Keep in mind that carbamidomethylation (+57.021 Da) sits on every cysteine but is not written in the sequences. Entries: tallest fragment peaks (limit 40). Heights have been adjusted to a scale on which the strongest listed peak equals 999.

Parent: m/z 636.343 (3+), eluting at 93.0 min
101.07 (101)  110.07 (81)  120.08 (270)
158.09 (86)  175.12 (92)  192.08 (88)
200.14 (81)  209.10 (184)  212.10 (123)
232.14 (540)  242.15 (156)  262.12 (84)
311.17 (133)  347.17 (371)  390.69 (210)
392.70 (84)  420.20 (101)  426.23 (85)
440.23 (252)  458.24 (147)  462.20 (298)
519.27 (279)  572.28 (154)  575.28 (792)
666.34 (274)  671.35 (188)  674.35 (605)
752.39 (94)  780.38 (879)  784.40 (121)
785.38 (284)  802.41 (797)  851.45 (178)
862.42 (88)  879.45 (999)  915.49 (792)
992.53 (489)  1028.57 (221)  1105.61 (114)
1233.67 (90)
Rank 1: AHPNVFNVLLQVLDDGR (firm)
PTMs: none | Chemical formula: C85H135N25O25 | Matched intensity: 98% | Bonds covered: 14 of 16 | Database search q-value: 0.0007 | Measured neutral mass: 1906.007 Da
Annotation:
| m/z | ion |
|---|---|
| 175.12 | y1+ |
| 232.14 | y2+ |
| 347.17 | y3+ |
| 462.20 | y4+ |
| 575.28 | y5+ |
| 674.35 | y6+ |
| 802.41 | y7+ |
| 915.49 | y8+ |
| 1028.57 | y9+ |
| 209.10 | b2+ |
| 420.20 | b4+ |
| 519.27 | b5+ |
| 666.34 | b6+ |
| 780.38 | b7+ |
| 390.69 | b7++ |
| 879.45 | b8+ |
| 440.23 | b8++ |
| 992.53 | b9+ |
| 1105.61 | b10+ |
| 1233.67 | b11+ |
| 158.09 | y1-NH3+ |
| 784.40 | y7-H2O+ |
| 785.38 | y7-NH3+ |
| 392.70 | y7-H2O++ |
| 862.42 | b8-NH3+ |
| 752.39 | a7+ |
| 851.45 | a8+ |
| 212.10 | int PN |
| 242.15 | int LQ |
| 262.12 | int FN |
| 311.17 | int PNV |
| 458.24 | int PNVF |
| 572.28 | int PNVFN |
| 671.35 | int PNVFNV |
| 101.07 | Imm-Q |
| 110.07 | Imm-H |
| 120.08 | Imm-F |

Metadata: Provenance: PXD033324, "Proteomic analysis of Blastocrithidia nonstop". Experimental condition: organism: Blastocrithidia nonstop; strain: p57; material: cells; extract: tryptic peptides (FASP). Protein cleavage by trypsin. Instrument: LTQ Orbitrap Elite; fragmentation: HCD.